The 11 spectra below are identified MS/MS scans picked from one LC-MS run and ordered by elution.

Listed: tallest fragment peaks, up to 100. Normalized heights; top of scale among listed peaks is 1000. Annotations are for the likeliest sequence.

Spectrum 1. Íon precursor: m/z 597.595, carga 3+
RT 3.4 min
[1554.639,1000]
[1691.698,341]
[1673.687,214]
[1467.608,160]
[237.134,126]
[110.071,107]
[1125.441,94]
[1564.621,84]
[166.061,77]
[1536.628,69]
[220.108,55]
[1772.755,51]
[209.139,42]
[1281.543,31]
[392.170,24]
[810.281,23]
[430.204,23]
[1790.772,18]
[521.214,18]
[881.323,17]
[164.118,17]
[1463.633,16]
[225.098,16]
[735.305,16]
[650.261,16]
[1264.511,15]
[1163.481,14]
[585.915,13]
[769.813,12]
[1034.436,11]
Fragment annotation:
ion	m/z
imm. H	110.07
a_2	209.14
int(HS)	225.10
b_2	237.13
y_3	392.17
int(SGER)	430.20
y_4	521.21
y_5	650.26
y_6	810.28
y_7	881.32
y_9	1125.44
y_10-17	1264.51
y_10	1281.54
y_12	1467.61
y_13-18	1536.63
y_13	1554.64
y_14-18	1673.69
y_14	1691.70
prec	1790.77
Candidate sequences:
1) VHSGERPFAC(+57.02)EEC(+57.02)GR | 0.99
Backbone bonds with an ion: 10 of 14 | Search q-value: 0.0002

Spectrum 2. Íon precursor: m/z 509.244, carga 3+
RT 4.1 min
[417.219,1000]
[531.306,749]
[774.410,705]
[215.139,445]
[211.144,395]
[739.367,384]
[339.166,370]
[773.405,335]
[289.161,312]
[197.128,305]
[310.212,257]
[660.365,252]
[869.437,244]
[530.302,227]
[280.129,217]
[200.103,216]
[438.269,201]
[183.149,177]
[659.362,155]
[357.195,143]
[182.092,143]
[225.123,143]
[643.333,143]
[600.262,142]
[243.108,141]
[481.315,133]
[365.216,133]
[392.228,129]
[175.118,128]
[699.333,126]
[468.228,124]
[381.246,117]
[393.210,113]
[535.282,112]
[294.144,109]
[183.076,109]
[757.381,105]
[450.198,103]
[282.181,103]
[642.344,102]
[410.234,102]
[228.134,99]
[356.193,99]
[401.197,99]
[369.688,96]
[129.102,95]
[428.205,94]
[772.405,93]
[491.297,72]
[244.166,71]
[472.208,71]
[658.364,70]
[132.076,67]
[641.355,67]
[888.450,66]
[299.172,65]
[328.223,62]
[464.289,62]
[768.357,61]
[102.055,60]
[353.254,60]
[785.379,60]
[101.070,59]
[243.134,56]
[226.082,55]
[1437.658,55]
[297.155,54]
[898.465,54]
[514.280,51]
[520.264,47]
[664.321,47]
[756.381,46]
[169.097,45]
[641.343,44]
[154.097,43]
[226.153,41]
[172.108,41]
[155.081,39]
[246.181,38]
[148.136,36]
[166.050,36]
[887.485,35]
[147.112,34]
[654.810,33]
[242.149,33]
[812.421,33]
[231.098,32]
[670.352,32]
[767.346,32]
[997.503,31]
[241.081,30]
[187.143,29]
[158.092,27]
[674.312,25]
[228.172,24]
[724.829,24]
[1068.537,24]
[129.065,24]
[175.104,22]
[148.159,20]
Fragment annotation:
ion	m/z
imm. Q	101.07
imm. E	102.06
y_1-17	158.09
a_2	172.11
y_1	175.12
b_2-18	182.09
b_2-17	183.08
b_2	200.10
y_3	472.21
y_4	600.26
y_11-18^2	654.81
y_5	699.33
y_6	812.42
y_7	869.44
y_8	997.50
y_9	1068.54
y_12-17	1437.66
Candidate sequences:
1) AQEEAQGLVQHC(+57.02)R | 0.90
Backbone bonds with an ion: 9 of 12 | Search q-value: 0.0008

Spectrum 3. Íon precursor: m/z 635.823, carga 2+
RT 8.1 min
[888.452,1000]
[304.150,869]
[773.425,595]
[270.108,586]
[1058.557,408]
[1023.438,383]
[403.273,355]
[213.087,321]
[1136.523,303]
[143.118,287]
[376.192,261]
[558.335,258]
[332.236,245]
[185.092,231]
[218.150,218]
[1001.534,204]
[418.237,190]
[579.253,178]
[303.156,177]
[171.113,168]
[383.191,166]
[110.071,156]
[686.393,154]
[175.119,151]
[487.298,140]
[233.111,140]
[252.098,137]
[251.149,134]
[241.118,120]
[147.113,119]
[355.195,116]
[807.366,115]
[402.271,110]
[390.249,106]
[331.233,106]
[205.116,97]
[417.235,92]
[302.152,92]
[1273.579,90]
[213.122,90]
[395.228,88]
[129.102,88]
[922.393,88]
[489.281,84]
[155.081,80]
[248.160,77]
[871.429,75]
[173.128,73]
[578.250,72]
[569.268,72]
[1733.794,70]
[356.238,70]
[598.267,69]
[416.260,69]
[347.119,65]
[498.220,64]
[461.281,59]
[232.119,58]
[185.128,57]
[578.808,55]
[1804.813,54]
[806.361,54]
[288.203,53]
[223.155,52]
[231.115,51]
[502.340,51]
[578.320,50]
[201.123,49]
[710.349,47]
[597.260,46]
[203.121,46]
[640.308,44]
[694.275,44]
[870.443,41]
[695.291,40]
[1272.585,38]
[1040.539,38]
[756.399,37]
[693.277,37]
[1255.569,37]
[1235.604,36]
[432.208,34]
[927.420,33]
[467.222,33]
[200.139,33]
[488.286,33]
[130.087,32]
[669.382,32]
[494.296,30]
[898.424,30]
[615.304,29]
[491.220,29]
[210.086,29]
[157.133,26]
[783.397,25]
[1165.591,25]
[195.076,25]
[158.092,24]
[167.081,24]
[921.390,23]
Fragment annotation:
ion	m/z
y_1-17	158.09
y_1	175.12
a_2	185.09
b_2-18	195.08
b_2	213.09
b_3-18	252.10
b_3	270.11
y_2	288.20
a_4	355.20
b_4	383.19
y_3	416.26
y_4	487.30
b_5	498.22
y_5	558.34
y_6	686.39
y_7-17	756.40
y_7	773.43
y_8-18	870.44
y_8-17	871.43
y_8	888.45
y_9	1001.53
y_10-18	1040.54
y_10	1058.56
Candidate sequences:
1) DPGLDSQAAQLR | 0.99
Backbone bonds with an ion: 10 of 11 | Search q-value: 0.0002

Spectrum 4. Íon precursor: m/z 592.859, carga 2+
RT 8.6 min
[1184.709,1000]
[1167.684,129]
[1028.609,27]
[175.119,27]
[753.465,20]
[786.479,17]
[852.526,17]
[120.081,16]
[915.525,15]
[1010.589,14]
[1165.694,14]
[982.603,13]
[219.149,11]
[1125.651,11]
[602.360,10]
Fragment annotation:
ion	m/z
y_1	175.12
y_6	602.36
b_7	753.47
y_8	786.48
b_8	852.53
y_9	915.53
a_10	982.60
b_10	1010.59
y_10	1028.61
prec	1184.71
Candidate sequences:
1) RLEALGLVSAR | 0.90
Backbone bonds with an ion: 7 of 10 | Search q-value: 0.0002

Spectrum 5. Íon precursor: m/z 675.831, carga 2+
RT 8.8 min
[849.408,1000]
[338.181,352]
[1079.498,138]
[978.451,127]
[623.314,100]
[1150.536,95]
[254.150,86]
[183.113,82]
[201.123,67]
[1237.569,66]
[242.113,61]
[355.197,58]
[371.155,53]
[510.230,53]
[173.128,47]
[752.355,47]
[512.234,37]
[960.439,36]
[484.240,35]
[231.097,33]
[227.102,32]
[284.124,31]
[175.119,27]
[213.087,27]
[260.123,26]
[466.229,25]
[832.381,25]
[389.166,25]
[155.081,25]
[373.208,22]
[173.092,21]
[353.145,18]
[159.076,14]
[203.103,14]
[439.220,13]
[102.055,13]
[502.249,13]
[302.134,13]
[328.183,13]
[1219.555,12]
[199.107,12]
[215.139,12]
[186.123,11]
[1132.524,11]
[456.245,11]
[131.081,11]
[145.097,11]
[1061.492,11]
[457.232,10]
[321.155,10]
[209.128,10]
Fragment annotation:
ion	m/z
imm. E	102.06
int(SA-28)	131.08
int(AT-28)	145.10
int(AT-18)	155.08
int(SA)	159.08
int(AT)	173.09
a_2	173.13
y_1	175.12
b_2-18	183.11
int(EP-28)	199.11
b_2	201.12
int(TE-28)	203.10
int(TE-18)	213.09
int(EP)	227.10
int(TE)	231.10
int(SAT-18)	242.11
b_3-18	254.15
int(SAT)	260.12
int(ATE-18)	284.12
int(ATE)	302.13
y_2-17	321.16
y_2	338.18
b_4-18	355.20
b_4	373.21
int(SATE)	389.17
b_5-18	484.24
b_5	502.25
y_4	510.23
int(PELGD)	512.23
y_5	623.31
y_6	752.36
y_7-17	832.38
y_7	849.41
y_8-18	960.44
y_8	978.45
y_9-18	1061.49
y_9	1079.50
y_10-18	1132.52
y_10	1150.54
y_11-18	1219.56
y_11	1237.57
Candidate sequences:
1) LSATEPELGDYR | 0.99
Backbone bonds with an ion: 10 of 11 | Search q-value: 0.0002

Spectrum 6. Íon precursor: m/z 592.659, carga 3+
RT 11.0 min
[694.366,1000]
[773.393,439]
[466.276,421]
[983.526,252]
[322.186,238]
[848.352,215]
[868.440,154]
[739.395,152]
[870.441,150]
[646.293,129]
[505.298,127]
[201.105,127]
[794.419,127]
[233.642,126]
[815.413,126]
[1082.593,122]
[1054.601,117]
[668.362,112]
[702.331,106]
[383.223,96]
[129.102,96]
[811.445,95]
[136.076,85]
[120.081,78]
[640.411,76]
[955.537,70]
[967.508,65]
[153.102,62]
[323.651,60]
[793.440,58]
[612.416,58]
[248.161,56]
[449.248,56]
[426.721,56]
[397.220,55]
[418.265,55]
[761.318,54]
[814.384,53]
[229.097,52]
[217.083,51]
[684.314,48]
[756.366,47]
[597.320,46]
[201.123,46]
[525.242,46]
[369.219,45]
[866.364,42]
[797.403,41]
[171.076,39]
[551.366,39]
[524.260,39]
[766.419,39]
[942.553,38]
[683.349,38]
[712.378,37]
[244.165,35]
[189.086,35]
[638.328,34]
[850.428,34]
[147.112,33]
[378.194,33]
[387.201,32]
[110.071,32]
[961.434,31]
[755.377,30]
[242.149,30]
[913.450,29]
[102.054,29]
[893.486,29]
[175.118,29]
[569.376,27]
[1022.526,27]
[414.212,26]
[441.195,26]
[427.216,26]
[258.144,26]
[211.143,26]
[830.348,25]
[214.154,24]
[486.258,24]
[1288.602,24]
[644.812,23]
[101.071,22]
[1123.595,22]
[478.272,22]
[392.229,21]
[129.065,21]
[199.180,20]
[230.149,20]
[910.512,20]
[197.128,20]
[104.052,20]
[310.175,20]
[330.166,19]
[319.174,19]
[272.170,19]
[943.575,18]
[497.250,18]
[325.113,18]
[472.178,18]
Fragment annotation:
ion	m/z
a_1	101.07
imm. M	104.05
imm. Y	136.08
y_1	175.12
int(VP)	197.13
int(PL)	211.14
y_4^2	233.64
y_2	272.17
y_3	369.22
b_6-18^2	378.19
b_6^2	387.20
y_7^2	397.22
b_7-18^2	426.72
b_7-17^2	427.22
y_4-17	449.25
y_4	466.28
y_5	597.32
y_6	694.37
b_6-18	755.38
b_6-17	756.37
b_6	773.39
y_7	793.44
b_7	870.44
a_8	955.54
b_8	983.53
a_9	1054.60
b_9	1082.59
Candidate sequences:
1) QYRPLDPLVPMPPPR | 0.99
Backbone bonds with an ion: 9 of 14 | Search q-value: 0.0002

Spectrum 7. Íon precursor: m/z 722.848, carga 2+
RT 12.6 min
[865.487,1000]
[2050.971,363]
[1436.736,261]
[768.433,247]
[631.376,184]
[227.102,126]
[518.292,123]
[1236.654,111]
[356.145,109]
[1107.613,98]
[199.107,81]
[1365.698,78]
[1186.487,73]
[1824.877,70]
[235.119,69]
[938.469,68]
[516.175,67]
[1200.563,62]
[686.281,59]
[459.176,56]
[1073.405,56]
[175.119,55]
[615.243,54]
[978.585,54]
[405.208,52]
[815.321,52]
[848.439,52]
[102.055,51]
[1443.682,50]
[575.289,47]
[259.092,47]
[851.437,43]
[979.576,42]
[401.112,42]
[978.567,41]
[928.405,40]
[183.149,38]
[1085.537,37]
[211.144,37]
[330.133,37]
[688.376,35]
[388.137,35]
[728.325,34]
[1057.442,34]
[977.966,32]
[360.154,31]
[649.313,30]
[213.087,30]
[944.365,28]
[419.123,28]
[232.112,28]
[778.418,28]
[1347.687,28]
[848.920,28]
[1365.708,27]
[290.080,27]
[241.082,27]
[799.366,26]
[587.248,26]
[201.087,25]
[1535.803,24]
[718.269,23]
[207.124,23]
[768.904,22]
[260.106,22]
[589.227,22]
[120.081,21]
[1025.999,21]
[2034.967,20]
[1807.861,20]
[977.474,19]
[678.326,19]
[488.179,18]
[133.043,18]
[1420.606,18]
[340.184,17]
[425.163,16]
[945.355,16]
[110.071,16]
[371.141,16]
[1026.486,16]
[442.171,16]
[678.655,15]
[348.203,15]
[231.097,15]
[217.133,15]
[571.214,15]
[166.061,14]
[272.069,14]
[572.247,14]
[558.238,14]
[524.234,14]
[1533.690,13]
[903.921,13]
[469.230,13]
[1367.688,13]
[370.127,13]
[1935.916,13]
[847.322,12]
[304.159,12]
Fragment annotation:
ion	m/z
imm. F	120.08
y_1	175.12
a_2	217.13
b_3	360.15
y_5	575.29
y_11^2	649.31
y_6	688.38
y_7	851.44
y_8	938.47
y_9	1085.54
y_10	1200.56
Candidate sequences:
1) FPDFSYITQNGR | 0.90
Backbone bonds with an ion: 8 of 11 | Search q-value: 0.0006
Likely also present: IPEEC(+57.02)VAEEELPHLLTER [z=3] - b_2 211.14, y_2 304.16, b_3 340.18, y_3 405.21, b_4 469.23, y_4 518.29, y_5 631.38, b_6 728.33, y_6 768.43, b_7 799.37, y_7 865.49, b_8 928.41, y_8 978.57, y_9 1107.61, b_10 1186.49, y_10 1236.65, y_11 1365.70, y_12 1436.74, b_13 1533.69, y_13 1535.80, y_15 1824.88, y_17 2050.97

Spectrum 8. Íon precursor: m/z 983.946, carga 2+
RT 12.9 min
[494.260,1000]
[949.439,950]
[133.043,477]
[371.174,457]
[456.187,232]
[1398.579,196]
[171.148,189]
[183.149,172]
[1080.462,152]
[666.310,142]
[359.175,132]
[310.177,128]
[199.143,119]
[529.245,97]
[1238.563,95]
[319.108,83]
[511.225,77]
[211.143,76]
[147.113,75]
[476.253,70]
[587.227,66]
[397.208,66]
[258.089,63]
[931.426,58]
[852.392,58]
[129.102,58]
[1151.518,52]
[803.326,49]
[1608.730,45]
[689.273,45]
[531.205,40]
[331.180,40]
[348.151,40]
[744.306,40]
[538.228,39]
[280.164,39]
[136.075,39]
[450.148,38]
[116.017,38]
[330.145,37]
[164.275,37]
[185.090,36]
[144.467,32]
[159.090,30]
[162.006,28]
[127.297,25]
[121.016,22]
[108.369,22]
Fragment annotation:
ion	m/z
y_1-18	129.10
imm. C(cam)	133.04
imm. Y	136.08
y_1	147.11
imm. W	159.09
a_2	171.15
int(PI-28)	183.15
int(PS)	185.09
b_2	199.14
int(PI)	211.14
int(C(+57.02)P)	258.09
y_2	310.18
int(C(+57.02)SA)	319.11
a_3	331.18
b_3	359.18
int(C(+57.02)PI)	371.17
y_3	397.21
int(C(+57.02)SAM)	450.15
int(PWGD)	456.19
y_4-18	476.25
y_4	494.26
int(PIC(+57.02)SA)	529.25
int(C(+57.02)PIC(+57.02))	531.21
y_6	666.31
y_7	852.39
y_8-18	931.43
y_8	949.44
y_10	1151.52
y_11	1238.56
y_12	1398.58
y_14	1608.73
Candidate sequences:
1) VVC(+57.02)PIC(+57.02)SAMPWGDPSYK | 0.99
Backbone bonds with an ion: 12 of 16 | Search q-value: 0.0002

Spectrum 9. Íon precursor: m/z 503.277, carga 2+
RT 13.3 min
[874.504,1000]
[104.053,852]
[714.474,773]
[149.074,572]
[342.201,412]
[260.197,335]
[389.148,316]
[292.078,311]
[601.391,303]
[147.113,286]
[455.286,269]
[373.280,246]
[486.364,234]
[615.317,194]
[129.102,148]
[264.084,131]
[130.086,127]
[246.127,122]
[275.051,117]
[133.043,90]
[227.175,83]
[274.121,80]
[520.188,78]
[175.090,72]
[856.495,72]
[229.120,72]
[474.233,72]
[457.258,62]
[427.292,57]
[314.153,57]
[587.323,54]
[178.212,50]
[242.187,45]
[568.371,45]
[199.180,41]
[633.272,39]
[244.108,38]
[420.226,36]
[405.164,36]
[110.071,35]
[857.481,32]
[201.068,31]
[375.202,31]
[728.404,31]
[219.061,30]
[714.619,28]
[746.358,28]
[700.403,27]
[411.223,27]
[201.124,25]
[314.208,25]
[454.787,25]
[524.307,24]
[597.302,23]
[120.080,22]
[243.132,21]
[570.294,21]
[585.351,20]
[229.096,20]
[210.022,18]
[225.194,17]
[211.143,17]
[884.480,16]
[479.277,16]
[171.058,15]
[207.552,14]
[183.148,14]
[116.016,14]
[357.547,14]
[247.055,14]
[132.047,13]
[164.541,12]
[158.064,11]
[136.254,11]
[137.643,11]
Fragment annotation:
ion	m/z
imm. M	104.05
y_1-18	129.10
y_1-17	130.09
imm. C(cam)	133.04
y_1	147.11
int(IL-28)	199.18
int(IL)	227.18
y_2-18	242.19
int(C(+57.02)L-28)	246.13
y_2	260.20
a_2	264.08
int(C(+57.02)L)	274.12
b_2	292.08
int(LDI)	342.20
y_3	373.28
int(C(+57.02)LD)	389.15
b_3	405.16
int(LDIL)	455.29
y_4	486.36
b_4	520.19
y_5	601.39
b_5	633.27
y_6	714.47
b_6	746.36
y_7-18	856.50
y_7-17	857.48
y_7	874.50
Candidate sequences:
1) MC(+57.02)LDILLK | 0.99
Backbone bonds with an ion: 7 of 7 | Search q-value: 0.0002

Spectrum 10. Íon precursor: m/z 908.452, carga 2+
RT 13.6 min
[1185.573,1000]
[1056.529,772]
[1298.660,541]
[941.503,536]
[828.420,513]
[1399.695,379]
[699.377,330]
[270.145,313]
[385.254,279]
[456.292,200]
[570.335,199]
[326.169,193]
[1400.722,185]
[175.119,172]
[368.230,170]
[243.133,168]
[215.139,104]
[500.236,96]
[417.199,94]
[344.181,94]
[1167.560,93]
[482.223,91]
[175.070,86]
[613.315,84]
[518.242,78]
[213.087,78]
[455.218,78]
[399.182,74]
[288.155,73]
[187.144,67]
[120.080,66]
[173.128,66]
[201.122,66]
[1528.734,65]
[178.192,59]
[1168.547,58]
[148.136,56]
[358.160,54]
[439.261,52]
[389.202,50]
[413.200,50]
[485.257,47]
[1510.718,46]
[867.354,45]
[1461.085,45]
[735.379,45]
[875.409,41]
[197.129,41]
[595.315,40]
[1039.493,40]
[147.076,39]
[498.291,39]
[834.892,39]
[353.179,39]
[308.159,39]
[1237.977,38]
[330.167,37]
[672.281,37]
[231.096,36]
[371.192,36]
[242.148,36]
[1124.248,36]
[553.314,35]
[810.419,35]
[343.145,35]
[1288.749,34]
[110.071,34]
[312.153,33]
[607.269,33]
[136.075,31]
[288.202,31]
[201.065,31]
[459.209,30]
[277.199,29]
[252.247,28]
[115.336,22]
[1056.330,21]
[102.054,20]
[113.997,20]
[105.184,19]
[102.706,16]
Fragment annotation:
ion	m/z
imm. E	102.05
a_2	147.08
int(SL-28)	173.13
b_2	175.07
y_1	175.12
int(TL-28)	187.14
int(TL-18)	197.13
int(SL)	201.12
int(ET-18)	213.09
int(TL)	215.14
int(ET)	231.10
int(LE)	243.13
b_3-18	270.15
b_3	288.16
y_2	288.20
int(SLE-18)	312.15
int(LET-18)	326.17
int(SLE)	330.17
int(LET)	344.18
int(LED)	358.16
y_3-17	368.23
y_3	385.25
a_4	389.20
b_4-18	399.18
b_4	417.20
y_4-17	439.26
y_4	456.29
int(TLED)	459.21
b_5-18	500.24
b_5	518.24
y_5-17	553.31
y_5	570.34
b_6-18	613.32
y_6	699.38
y_7-18	810.42
y_7	828.42
b_8	875.41
y_8	941.50
y_9-17	1039.49
y_9	1056.53
y_10-18	1167.56
y_10-17	1168.55
y_10	1185.57
y_11	1298.66
y_12	1399.70
y_13	1528.73
Candidate sequences:
1) SSLETLEDIEENAPLR | 0.99
Backbone bonds with an ion: 14 of 15 | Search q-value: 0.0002

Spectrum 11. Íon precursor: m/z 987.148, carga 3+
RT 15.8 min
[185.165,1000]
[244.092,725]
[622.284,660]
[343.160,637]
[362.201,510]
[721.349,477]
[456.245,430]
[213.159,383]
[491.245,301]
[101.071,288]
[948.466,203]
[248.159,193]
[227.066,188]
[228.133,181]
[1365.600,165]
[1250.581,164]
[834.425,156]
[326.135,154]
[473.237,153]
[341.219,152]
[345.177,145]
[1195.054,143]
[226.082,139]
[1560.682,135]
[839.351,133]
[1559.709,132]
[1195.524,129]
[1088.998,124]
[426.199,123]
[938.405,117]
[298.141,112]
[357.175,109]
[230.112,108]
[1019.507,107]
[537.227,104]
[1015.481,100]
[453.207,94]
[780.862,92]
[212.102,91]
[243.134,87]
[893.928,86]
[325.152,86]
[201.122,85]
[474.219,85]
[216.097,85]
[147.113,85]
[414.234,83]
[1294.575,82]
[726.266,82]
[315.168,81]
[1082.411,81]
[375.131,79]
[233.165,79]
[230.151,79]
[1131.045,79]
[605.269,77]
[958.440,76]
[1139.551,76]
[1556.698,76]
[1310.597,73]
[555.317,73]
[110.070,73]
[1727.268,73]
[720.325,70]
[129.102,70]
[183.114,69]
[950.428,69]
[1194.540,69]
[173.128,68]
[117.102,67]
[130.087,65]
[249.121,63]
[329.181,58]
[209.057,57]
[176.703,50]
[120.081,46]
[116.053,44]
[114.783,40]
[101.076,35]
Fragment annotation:
ion	m/z
imm. Q	101.07
imm. H	110.07
imm. F	120.08
y_1-18	129.10
y_1-17	130.09
y_1	147.11
a_2	185.17
int(QT-18)	212.10
b_2	213.16
int(NT)	216.10
int(VQ)	228.13
int(QT)	230.11
y_2-18	230.15
int(IE)	243.13
int(QD)	244.09
y_2	248.16
int(TF)	249.12
int(VQT)	329.18
b_3	341.22
int(VQD)	343.16
y_3-17	345.18
int(IEN)	357.18
y_3	362.20
int(MEN)	375.13
b_4	456.25
y_4-18	473.24
y_4-17	474.22
y_4	491.25
b_5	555.32
y_5-17	605.27
y_5	622.28
y_6	721.35
y_7	834.43
y_16^2	893.93
y_8	948.47
y_17^2	958.44
y_9	1019.51
y_21-17^2	1194.54
y_11	1250.58
y_12	1365.60
y_14	1559.71
Candidate sequences:
1) LVQDVQTFIENLGHDC(+57.02)AANIVMENTK | 0.99
Backbone bonds with an ion: 18 of 25 | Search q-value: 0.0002

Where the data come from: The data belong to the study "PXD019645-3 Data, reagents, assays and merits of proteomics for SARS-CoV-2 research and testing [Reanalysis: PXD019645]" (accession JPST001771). Cell lysates digested, peptides fractionated into many fractions (possibly stable isotope labelled), analysed by LC-MS/MS on an Orbitrap Fusion Lumos; reanalysed with MaxQuant. Conditions of this sample: material: cells. The peptides come from proteins digested with trypsin. Data were collected on Orbitrap Fusion Lumos.